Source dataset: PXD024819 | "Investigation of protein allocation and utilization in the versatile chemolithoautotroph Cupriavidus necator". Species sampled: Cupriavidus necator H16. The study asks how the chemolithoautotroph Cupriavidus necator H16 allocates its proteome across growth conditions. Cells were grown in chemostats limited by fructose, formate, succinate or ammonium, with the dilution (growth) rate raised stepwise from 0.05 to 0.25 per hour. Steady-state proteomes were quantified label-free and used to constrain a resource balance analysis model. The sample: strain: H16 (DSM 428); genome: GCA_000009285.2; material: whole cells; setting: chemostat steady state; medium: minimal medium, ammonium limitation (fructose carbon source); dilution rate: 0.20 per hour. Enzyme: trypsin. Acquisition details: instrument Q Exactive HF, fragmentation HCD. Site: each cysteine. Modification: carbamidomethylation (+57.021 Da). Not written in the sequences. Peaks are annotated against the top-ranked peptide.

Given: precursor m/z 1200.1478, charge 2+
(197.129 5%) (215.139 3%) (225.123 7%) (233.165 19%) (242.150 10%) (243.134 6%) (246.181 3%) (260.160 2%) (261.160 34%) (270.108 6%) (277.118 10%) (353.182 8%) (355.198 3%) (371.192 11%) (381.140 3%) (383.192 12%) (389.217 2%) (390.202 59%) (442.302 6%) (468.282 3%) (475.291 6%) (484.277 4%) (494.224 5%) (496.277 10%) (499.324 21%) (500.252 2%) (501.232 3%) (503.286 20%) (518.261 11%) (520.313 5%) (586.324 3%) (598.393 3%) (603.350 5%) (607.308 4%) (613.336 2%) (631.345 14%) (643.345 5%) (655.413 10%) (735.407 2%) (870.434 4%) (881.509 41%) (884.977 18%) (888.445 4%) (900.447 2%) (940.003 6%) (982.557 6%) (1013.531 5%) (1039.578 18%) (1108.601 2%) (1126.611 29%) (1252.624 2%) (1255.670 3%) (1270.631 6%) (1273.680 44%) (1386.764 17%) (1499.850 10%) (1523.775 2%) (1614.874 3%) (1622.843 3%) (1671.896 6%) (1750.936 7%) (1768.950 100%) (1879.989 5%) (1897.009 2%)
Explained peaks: 246.181 is y2 +VK | 442.302 is y4 +PV | 499.324 is y5 +G | 598.393 is y6 +V | 655.413 is y7 +G | 881.509 is y9 +PE | 982.557 is y10 +T | 1039.578 is y11 +G | 1386.764 is y14 +IFS | 1499.850 is y15 +L | 1614.874 is y16 +D | 1671.896 is y17 +G | 1768.950 is y18 +P | 884.977 is y18(2+) | 1897.009 is y19 +Q | 261.160 is b2 +LF | 390.202 is b3 +E | 503.286 is b4 +L | 631.345 is b5 +Q | 900.447 is b8 +PGD | 1013.531 is b9 +L | 1126.611 is b10 +I | 1273.680 is b11 +F | 1750.936 is y18-H2O | 1879.989 is y19-NH3 | 940.003 is y19-H2O(2+) | 613.336 is b5-H2O | 1108.601 is b10-H2O | 1255.670 is b11-H2O | 233.165 is a2 | 475.291 is a4 | 603.350 is a5 | 197.129 is int. PV | 215.139 is int. EL-CO | 225.123 is int. EL-H2O | 242.150 is int. LQ | 243.134 is int. EL | 270.108 is int. PGD | 277.118 is int. FE | 353.182 is int. ELQ-H2O | 371.192 is int. ELQ | 383.192 is int. PGDL | 496.277 is int. PGDLI | 518.261 is int. FELQ | 643.345 is int. PGDLIF
Candidate peptides:
  LFELQPGDLIFSGTPEGVGPVVK 0.99
Chemical formula: C112H175N25O33
Monoisotopic mass: 2398.2784 Da
Intensity explained: 91%
Species: Cupriavidus necator
Precursor neutral mass: 2398.281 Da
Residues the ladder does not order: L1-F2, P15-E16, P20-V21, V22-K23